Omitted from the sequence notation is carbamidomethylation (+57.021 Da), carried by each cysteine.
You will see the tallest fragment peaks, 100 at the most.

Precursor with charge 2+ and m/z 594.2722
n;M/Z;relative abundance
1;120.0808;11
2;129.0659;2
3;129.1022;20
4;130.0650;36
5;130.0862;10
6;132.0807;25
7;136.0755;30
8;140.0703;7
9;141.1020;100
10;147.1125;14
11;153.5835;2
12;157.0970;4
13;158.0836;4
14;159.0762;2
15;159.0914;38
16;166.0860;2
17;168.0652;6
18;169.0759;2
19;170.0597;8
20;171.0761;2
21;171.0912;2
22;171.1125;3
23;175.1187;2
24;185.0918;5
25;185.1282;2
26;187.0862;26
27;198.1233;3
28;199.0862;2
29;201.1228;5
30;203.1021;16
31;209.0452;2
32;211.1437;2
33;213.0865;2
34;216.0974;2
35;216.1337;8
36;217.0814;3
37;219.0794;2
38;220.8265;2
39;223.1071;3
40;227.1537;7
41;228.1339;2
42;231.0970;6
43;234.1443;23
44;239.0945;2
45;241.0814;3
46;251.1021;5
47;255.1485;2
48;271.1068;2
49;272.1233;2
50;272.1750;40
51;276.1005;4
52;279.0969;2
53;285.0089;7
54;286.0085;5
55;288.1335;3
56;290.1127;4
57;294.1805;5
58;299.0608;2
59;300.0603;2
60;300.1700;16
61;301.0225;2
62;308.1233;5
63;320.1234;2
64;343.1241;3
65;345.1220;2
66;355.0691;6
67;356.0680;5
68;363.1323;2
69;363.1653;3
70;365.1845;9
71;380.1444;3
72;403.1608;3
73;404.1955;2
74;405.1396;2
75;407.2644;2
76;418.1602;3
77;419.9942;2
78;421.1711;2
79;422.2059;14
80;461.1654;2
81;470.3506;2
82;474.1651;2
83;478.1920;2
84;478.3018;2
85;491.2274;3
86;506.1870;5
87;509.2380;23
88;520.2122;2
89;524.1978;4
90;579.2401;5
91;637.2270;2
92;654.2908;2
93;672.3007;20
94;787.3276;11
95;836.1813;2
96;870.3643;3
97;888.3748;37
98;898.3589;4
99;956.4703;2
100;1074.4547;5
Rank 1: LWTDYSGMSK (prob. 0.99)
Modified residues: none
Molecular formula: C53H78N12O17S
Theoretical neutral mass: 1186.5329 Da
Error: -2.5 ppm
Share of listed intensity explained: 45%
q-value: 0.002
Source protein: Hydrazine synthase subunit alpha (kuste2861, Q1Q0T2)
Protein positions: 41-50
Observed mass: 1186.530 Da
Cleavage: one end was not made by the enzyme
Order not shown by the fragments: none
Matched peaks: 272.1750 is a2; 159.0914 is imm W; 888.3748 is y8; 136.0755 is imm Y; 234.1443 is y2; 509.2380 is y5; 129.1022 is y1-H2O; 672.3007 is y6; 300.1700 is b2; 422.2059 is y4; 147.1125 is y1; 787.3276 is y7; 130.0862 is y1-NH3; 365.1845 is y3; 216.1337 is y2-H2O; 308.1233 is int(YSG); 1074.4547 is y9; 290.1127 is int(YSG-H2O); 276.1005 is int(SGM); 491.2274 is y5-H2O; 380.1444 is int(TDY); 870.3643 is y8-H2O; 403.1608 is int(WTD); 363.1323 is int(SGMS); 654.2908 is y6-H2O; 404.1955 is y4-H2O

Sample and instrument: The study covers Candidatus Kuenenia stuttgartensis and Candidatus Brocadia sapporoensis. Recorded for this sample: material: enrichment culture biomass. Enzymatic digestion was performed using trypsin. Measured on Q Exactive (HCD).